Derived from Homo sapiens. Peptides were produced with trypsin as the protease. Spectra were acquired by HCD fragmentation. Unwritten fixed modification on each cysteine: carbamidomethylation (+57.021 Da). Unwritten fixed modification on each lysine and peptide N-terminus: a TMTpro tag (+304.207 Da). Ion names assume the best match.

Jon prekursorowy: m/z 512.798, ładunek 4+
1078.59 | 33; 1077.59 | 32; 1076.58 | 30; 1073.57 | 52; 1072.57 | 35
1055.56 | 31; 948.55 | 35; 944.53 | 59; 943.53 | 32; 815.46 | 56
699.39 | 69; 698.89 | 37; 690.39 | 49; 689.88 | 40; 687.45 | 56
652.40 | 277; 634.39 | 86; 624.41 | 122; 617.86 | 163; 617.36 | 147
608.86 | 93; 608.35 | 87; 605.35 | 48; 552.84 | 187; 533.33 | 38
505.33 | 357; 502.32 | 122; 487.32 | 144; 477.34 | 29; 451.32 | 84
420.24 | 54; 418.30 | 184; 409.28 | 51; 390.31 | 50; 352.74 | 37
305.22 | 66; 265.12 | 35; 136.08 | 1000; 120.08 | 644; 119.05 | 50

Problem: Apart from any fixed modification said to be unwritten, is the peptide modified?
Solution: No reportable modification.

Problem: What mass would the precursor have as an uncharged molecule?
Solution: Computed: 2047.163 Da. Method: (m/z − 1.00728) × 4.

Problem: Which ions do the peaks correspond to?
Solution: y1 = 451.32 | y3++ = 352.74 | y4++ = 409.28 | y6++ = 502.32 | y7++ = 552.84 | y8++ = 617.36 | y9++ = 698.89 | b1 = 418.30 | b2 = 505.33 | b3 = 652.40 | b4 = 815.46 | y3-NH3 = 687.45 | y8-H2O++ = 608.35 | y9-H2O++ = 689.88 | b2-H2O = 487.32 | b3-H2O = 634.39 | a1 = 390.31 | a2 = 477.34 | a3 = 624.41 | immonium F = 120.08 | immonium Y = 136.08 | cleaved tag = 305.22 | y8-H2O++ isotope = 608.86 | y8++ isotope = 617.86 | y9-H2O++ isotope = 690.39

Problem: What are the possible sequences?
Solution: {"LSFYETGEIPRK": "very high"}

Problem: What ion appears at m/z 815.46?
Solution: The peak at m/z 815.46 is b4: the first 4 residues (LSFY), charge 1+.

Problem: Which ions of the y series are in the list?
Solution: y1, y3, y4, y6, y7, y8 and y9.